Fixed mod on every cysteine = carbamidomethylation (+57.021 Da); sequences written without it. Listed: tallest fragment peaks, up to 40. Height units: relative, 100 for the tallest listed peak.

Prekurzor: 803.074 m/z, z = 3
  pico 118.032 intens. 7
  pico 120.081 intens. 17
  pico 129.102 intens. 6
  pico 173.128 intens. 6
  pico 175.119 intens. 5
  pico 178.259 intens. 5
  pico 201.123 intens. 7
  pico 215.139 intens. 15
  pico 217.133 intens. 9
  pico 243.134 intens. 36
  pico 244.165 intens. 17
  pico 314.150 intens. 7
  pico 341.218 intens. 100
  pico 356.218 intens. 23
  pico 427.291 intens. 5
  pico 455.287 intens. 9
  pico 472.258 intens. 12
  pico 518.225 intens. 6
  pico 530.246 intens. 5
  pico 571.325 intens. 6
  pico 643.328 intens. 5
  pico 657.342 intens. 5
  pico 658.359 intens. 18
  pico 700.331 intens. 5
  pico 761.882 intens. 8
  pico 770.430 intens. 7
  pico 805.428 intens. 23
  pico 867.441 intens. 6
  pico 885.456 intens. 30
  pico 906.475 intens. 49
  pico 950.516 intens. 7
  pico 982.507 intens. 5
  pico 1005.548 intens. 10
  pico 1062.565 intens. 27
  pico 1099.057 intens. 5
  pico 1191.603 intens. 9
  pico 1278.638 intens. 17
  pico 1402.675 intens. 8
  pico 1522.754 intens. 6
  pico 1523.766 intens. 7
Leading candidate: LELVDSLDPFSEGVTFSVMPPK (very high)
Modifications: none
Calculated monoisotopic mass: 2406.2029 Da
Intensity explained: 89%
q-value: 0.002
Taxon: Saccharomyces cerevisiae
Specificity: one end was not made by the enzyme
Order not shown by the fragments: L1-E2, D5-S6, P21-K22
Annotated peaks: imm(F) 120.081 | y1-H2O 129.102 | internal SL-CO 173.128 | internal SL 201.123 | a2 215.139 | b2 243.134 | y2 244.165 | y3 341.218 | b3 356.218 | a4 427.291 | b4 455.287 | y4 472.258 | internal PFSEG 518.225 | y5 571.325 | b6 657.342 | y6 658.359 | y14++ 761.882 | b7 770.430 | y7 805.428 | b8-H2O 867.441 | b8 885.456 | y8 906.475 | b9 982.507 | y9 1005.548 | y10 1062.565 | y11 1191.603 | y12 1278.638 | b13 1402.675 | y14 1522.754 | y14 13C 1523.766

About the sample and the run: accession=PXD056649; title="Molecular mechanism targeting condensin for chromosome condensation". The sample derives from Saccharomyces cerevisiae. Crosslinking mass spectrometry of recombinant budding yeast proteins to map how the shugoshin Sgo1 binds the condensin subunit Ycg1. Full-length Sgo1 with the condensin holo-complex, and an Sgo1 fragment (350-590) with a Ycg1-Brn1 subcomplex, were crosslinked with BS3 or EDC and the crosslinked bands were digested and analysed. Recorded for this sample: material: recombinant full-length Sgo1 with condensin holo-complex; treatment: BS3 crosslinking; extract: gel band, GluC then trypsin digest. The digestion used trypsin. Measured on Orbitrap Fusion Lumos.